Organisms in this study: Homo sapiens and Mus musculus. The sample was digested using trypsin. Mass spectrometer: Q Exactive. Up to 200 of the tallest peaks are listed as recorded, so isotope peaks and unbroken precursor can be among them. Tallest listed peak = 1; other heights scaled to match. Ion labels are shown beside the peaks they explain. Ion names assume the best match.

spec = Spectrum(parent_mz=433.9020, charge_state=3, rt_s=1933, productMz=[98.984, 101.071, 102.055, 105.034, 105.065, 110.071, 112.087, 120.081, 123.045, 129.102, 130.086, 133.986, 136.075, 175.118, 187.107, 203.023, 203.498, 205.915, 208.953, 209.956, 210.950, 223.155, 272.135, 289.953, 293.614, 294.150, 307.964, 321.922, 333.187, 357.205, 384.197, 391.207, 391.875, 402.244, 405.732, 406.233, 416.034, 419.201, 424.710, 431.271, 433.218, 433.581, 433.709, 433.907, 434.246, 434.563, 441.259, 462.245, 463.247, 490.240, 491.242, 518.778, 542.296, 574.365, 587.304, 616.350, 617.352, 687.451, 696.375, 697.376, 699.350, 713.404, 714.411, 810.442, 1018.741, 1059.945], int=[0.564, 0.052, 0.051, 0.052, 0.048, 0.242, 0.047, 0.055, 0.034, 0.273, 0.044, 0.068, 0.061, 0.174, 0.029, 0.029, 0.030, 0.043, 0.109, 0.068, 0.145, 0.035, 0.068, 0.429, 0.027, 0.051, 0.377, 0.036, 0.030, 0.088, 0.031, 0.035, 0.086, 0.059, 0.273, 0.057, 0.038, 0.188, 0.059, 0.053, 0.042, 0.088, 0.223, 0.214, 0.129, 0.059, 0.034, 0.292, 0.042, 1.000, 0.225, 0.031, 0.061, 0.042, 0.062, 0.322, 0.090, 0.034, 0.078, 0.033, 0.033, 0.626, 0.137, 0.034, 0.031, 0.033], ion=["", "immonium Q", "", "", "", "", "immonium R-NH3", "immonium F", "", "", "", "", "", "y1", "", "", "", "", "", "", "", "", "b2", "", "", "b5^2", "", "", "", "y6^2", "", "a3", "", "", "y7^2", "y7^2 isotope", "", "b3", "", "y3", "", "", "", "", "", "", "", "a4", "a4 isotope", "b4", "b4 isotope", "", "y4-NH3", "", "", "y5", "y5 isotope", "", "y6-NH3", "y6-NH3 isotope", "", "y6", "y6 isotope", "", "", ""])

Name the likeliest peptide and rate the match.
RDFAPPGQQKR
ID confidence: firm

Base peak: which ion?
m/z 490.240 is due to b4, that is, the first 4 residues (RDFA), charge 1+.